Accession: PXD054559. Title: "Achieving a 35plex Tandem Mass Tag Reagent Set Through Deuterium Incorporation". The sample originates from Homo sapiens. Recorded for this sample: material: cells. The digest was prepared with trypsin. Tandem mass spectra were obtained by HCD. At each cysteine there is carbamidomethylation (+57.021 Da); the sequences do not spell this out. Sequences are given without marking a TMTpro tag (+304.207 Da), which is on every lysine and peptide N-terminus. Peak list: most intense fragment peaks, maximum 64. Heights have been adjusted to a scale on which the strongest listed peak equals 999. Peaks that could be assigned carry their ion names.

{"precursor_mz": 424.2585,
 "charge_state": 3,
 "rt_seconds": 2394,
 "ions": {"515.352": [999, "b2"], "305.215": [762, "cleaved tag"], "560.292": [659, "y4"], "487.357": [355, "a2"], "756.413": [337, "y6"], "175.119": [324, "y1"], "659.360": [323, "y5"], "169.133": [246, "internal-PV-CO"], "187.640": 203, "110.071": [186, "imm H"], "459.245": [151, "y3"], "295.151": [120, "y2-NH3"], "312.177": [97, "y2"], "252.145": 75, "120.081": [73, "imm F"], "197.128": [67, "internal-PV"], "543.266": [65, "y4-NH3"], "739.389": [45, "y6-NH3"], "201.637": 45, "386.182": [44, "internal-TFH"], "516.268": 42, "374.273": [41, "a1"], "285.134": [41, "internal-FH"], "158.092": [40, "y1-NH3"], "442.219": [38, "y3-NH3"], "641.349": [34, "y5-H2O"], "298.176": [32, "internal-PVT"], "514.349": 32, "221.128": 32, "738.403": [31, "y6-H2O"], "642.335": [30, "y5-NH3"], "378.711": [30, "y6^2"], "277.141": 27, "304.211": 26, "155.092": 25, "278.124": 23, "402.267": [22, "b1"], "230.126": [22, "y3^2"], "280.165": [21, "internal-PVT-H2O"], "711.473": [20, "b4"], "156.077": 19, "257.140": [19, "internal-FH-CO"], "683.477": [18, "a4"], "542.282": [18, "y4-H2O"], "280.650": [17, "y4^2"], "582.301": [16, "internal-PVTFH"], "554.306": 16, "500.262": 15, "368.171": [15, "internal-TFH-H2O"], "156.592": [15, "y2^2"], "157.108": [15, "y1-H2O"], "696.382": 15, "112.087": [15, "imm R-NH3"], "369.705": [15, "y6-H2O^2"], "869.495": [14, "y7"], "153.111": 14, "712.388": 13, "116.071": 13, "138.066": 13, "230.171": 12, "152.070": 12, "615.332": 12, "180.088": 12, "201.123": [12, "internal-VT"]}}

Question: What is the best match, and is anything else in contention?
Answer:
* PLPVTFHR [secure, 99%]

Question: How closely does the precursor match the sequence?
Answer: The theoretical value, m/z 424.2579, yields a relative error of +1.4 ppm.

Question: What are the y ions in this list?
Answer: y1, y2, y3, y4, y5, y6 and y7.

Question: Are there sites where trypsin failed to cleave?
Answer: None.